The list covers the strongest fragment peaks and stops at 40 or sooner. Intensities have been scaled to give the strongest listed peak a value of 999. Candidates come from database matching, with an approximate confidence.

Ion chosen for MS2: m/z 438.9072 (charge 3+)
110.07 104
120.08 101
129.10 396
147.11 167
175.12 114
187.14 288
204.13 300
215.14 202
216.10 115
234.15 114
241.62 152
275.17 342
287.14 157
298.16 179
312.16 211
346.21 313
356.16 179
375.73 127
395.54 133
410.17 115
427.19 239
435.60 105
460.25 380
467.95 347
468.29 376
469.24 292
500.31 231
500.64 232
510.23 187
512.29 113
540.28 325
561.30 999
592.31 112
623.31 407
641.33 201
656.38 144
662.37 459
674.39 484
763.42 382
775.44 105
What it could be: {"IPGSNATLTNAAGK": "very high"}
Monoisotopic mass: 1313.6939 Da; Precursor mass error: +4.4 ppm; Intensity explained: 63%; Bonds covered: 9 of 13
Assignments:
- 129.10: y1-H2O
- 147.11: y1
- 187.14: TL-CO internal
- 204.13: y2
- 215.14: TL internal
- 216.10: TN internal
- 275.17: y3
- 287.14: NAT internal
- 346.21: y4
- 356.16: PGSN internal
- 427.19: PGSNA internal
- 460.25: y5
- 469.24: b5
- 512.29: a6
- 540.28: b6
- 561.30: y6
- 592.31: y13-H2O++
- 623.31: b7-H2O
- 641.33: b7
- 656.38: y7-H2O
- 674.39: y7
- 775.44: y8

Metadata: The material is from Homo sapiens. Note that fragmentation was by HCD.